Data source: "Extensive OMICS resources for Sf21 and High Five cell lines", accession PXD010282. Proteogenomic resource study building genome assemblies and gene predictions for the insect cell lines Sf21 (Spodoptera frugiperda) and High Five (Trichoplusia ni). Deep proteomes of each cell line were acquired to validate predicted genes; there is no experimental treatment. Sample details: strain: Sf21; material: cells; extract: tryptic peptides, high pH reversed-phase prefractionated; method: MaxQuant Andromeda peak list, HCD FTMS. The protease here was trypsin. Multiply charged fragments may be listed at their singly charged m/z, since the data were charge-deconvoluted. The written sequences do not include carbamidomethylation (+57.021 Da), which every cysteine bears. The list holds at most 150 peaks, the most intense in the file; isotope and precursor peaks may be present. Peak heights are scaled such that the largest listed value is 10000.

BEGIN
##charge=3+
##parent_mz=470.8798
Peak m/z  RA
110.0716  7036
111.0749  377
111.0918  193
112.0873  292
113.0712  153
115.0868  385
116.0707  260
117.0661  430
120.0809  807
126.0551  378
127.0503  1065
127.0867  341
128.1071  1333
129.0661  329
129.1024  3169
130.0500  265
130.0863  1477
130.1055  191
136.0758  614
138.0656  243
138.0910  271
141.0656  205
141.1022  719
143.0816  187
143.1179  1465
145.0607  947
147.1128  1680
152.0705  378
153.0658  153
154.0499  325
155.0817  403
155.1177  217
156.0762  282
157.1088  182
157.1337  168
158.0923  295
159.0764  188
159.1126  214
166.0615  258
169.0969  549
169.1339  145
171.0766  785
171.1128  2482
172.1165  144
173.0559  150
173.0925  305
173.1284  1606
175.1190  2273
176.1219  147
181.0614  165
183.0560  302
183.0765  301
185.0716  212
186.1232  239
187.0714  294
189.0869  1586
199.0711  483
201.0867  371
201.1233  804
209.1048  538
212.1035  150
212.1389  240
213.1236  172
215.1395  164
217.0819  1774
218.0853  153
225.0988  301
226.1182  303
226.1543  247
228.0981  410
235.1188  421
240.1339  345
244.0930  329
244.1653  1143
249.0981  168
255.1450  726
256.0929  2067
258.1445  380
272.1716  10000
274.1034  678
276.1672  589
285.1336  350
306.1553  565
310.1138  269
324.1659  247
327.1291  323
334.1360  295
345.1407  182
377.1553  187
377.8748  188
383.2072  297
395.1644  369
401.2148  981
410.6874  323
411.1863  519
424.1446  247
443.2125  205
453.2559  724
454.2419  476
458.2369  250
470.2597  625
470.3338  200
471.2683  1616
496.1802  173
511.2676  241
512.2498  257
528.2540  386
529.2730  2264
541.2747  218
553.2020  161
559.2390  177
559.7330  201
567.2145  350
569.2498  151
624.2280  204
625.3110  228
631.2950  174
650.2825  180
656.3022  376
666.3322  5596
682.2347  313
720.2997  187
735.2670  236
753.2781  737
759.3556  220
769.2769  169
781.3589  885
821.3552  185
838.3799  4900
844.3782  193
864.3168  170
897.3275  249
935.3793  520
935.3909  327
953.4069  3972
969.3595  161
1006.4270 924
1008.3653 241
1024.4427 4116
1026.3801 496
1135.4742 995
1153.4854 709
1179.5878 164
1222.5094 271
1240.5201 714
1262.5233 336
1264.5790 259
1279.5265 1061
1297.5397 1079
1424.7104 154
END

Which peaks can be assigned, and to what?
y1 at 175.12, y2 at 272.17, y3 at 401.21, y4 at 529.27, y5 at 666.33, y6 at 781.36, y7 at 838.38, y8 at 953.41, y9 at 1024.44, y10 at 1153.49, y11 at 1240.52, y12 at 1297.54, b2 at 171.11, b3 at 258.14, y1-H2O at 157.11, y1-NH3 at 158.09, y2-NH3 at 255.15, y3-H2O at 383.21, y4-H2O at 511.27, y4-NH3 at 512.25, y7-NH3 at 821.36, y7-H2O^2+ at 410.69, y8-H2O at 935.39, y9-H2O at 1006.43, y10-H2O at 1135.47, y11-H2O at 1222.51, y12-H2O at 1279.53, b3-H2O at 240.13, a2 at 143.12, internal-GS-CO at 117.07, internal-GS-H2O at 127.05, internal-GS at 145.06, internal-AD-CO at 159.08, internal-DG at 173.06, internal-EA-CO at 173.09, internal-EA-H2O at 183.08, internal-AD at 187.07, internal-SE-CO at 189.09, internal-SE-H2O at 199.07, internal-EA at 201.09, internal-SE at 217.08, internal-ADG at 244.09, internal-GSE-H2O at 256.09, internal-GSE at 274.10, internal-GDH at 310.11, internal-GSEA at 345.14, internal-HQE-H2O at 377.16, internal-HQE at 395.16, immonium H at 110.07, immonium R-NH3 at 112.09, immonium H isotope at 111.07, b2 isotope at 172.12, y1 isotope at 176.12, internal-SE isotope at 218.09

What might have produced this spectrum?
LGSEADGDHQEPR
Confidence: confident, 99%